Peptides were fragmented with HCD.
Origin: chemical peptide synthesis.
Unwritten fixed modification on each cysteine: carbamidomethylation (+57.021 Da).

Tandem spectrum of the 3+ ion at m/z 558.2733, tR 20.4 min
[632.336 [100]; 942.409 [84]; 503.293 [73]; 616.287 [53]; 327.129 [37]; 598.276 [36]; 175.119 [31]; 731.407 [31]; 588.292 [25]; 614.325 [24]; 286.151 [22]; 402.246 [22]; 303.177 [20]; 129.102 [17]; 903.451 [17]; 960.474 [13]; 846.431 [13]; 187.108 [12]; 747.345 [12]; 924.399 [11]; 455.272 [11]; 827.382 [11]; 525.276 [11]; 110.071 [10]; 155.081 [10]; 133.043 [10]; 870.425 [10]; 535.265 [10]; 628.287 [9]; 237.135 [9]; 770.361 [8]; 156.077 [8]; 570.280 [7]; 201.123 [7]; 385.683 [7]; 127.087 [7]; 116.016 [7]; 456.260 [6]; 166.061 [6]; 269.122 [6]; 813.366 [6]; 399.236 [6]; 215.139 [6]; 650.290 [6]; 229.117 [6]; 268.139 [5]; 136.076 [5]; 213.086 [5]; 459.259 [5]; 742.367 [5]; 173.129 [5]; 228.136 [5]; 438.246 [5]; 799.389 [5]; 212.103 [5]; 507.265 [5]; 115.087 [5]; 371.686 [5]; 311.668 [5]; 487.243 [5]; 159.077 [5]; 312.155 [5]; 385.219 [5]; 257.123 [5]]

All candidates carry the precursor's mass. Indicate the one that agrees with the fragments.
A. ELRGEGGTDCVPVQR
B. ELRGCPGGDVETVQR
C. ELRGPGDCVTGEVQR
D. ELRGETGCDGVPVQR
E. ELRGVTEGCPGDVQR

B, i.e. ELRGCPGGDVETVQR. Matches (b and y ions) = 5 for A, 16 for B, 5 for C, 5 for D and 5 for E.

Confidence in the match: 99%
Annotated peaks:
632.336,y5
942.409,b9
503.293,y4
616.287,b5
327.129,int PGGD
598.276,b5-H2O
175.119,y1
731.407,y6
588.292,a5
614.325,y5-H2O
286.151,y2-NH3
402.246,y3
303.177,y2
903.451,y8
960.474,y9
846.431,y7
924.399,b9-H2O
827.382,b8
155.081,int PG
133.043,immonium C(cam)
770.361,b7
201.123,int TV
385.683,b7^2
127.087,int PG-CO
456.260,b4
399.236,b3
215.139,a2
229.117,int VE
742.367,a7
173.129,int TV-CO
228.136,int VQ
438.246,b4-H2O
799.389,a8
212.103,int PGG
487.243,int LRGC
385.219,y3-NH3